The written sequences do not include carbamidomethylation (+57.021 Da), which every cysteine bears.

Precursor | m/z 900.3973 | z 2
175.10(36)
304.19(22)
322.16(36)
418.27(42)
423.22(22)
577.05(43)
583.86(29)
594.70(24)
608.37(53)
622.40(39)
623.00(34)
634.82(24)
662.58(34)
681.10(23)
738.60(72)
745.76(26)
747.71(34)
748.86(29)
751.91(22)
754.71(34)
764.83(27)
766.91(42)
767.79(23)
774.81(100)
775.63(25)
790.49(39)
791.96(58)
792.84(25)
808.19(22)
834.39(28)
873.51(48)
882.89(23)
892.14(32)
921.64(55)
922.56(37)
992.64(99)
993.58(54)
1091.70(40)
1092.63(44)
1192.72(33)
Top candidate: SSM[Oxidation]TNATVASSNAGSGGER, 99%
Chemical formula: C67H114N24O32S
Calculated mass: 1798.7752 Da
Precursor mass error: +2.7 ppm
Share of listed intensity explained: 42%
Backbone bonds with an ion: 9 of 18
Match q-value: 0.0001
Residues whose order the peaks leave open: S1-M3, N5-A6, N12-S15, G16-R19
Peak annotations:
175.10: b2 or y1
304.19: y2 or b3-H2O
322.16: b3
418.27: y4
423.22: b4
608.37: b6
747.71: y8
790.49: b8-H2O
808.19: b8
834.39: y9
921.64: y10
922.56: y10 13C
992.64: y11
993.58: y11 13C
1091.70: y12
1192.72: y13

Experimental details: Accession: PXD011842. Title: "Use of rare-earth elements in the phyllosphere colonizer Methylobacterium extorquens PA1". The material is from Methylorubrum extorquens PA1. Proteins were digested with trypsin. The instrument in this experiment was Orbitrap Fusion; ions were fragmented by HCD. Fragment masses are of low resolution, good to about 0.5 m/z.